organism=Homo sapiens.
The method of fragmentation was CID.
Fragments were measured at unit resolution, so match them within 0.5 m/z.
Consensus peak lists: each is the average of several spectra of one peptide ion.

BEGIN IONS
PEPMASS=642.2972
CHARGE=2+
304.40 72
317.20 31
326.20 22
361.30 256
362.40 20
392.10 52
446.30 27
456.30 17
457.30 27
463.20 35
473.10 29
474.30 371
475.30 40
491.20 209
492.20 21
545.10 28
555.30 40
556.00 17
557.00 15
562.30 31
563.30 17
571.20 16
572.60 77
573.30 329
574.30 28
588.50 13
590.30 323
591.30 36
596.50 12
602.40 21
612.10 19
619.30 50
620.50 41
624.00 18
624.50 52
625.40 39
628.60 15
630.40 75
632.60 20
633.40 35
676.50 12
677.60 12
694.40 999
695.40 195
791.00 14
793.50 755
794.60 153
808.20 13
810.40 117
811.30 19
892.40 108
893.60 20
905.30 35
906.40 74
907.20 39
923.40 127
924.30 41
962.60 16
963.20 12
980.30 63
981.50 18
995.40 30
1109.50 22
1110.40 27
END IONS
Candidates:
#1 ACNCVVGYIGER, 99%
Modified residues: none
Theoretical neutral mass: 1282.5798 Da
Explained intensity: 82%
Protein: Pro-epidermal growth factor (EGF, P01133)
Protein's organism: Homo sapiens
Annotation:
- 361.30: y3
- 474.30: y4
- 694.40: y6
- 793.50: y7
- 892.40: y8
- 555.30: y10²⁺
- 392.10: b4
- 491.20: b5
- 590.30: b6
- 810.40: b8
- 923.40: b9
- 457.30: y4-NH3
- 573.30: b6-NH3
- 630.40: b7-NH3
- 906.40: b9-NH3
- 463.20: a5
- 562.30: a6
- 633.40: prec-H2O²⁺
- 362.40: y3 13C
- 475.30: y4 13C
- 492.20: b5 13C
- 574.30: b6-NH3 13C
- 591.30: b6 13C
- 695.40: y6 13C
- 794.60: y7 13C
- 811.30: b8 13C
- 893.60: y8 13C
- 924.30: b9 13C